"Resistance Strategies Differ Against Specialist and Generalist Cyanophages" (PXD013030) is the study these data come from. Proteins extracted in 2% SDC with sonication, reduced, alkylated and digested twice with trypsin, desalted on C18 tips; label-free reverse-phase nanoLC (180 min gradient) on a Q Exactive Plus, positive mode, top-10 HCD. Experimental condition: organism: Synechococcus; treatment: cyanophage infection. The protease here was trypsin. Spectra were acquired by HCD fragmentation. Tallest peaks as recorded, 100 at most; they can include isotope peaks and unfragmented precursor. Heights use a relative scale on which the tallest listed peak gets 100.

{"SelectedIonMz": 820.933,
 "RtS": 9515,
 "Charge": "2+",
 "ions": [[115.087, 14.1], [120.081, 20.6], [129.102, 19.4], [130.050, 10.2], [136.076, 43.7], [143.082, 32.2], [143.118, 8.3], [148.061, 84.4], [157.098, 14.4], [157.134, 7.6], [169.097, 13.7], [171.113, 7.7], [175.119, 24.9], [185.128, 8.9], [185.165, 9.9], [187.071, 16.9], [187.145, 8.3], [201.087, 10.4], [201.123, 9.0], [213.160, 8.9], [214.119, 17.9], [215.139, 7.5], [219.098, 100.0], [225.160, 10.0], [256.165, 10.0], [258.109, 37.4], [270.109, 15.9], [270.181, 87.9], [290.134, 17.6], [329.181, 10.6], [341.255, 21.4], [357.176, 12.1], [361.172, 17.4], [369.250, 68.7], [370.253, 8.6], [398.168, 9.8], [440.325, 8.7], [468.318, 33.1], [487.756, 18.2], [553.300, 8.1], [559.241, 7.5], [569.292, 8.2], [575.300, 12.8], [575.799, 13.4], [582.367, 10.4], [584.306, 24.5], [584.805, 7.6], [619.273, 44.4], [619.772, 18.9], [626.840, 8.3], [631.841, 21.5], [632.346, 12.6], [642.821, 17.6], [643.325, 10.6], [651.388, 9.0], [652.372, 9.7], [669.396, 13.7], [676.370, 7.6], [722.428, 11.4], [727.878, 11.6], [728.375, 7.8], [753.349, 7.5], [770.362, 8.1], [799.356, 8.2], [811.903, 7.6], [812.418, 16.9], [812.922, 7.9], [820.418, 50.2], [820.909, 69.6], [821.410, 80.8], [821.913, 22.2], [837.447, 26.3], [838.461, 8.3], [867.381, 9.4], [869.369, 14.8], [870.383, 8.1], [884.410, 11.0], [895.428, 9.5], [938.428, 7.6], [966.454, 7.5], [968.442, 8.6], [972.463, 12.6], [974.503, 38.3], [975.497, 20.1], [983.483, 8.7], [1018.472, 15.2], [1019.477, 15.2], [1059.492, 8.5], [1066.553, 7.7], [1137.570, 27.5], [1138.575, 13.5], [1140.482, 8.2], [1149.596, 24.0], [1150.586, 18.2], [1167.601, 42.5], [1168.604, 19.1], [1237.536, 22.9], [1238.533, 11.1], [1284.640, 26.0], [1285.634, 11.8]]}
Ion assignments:
* 219.10 = y2
* 270.18 = b3
* 148.06 = y1
* 369.25 = b4
* 1167.60 = b12
* 468.32 = b5
* 1149.60 = b12-H2O
* 341.26 = a4
* 129.10 = a2
* 1168.60 = b12 isotope
* 214.12 = AAA internal
* 290.13 = y3
* 361.17 = y4
* 812.42 = precursor-NH3²⁺
* 157.10 = b2
* 669.40 = b7
* 575.30 = y6
* 972.46 = y10
* 329.18 = NTI internal
* 201.09 = y2-H2O
* 582.37 = b6
* 130.05 = y1-H2O
* 256.17 = IAA internal
* 398.17 = PEGN internal
* 652.37 = b7-NH3
* 651.39 = b7-H2O
* 440.33 = a5
* 370.25 = b4 isotope
* 1059.49 = y11
* 812.92 = precursor-NH3²⁺ isotope
* 1066.55 = b11
Rank 1: GVIVVNSPEGNTIAAAE (confidence 0.70) or GVLVVNSPEGNTIAAAE (confidence 0.25)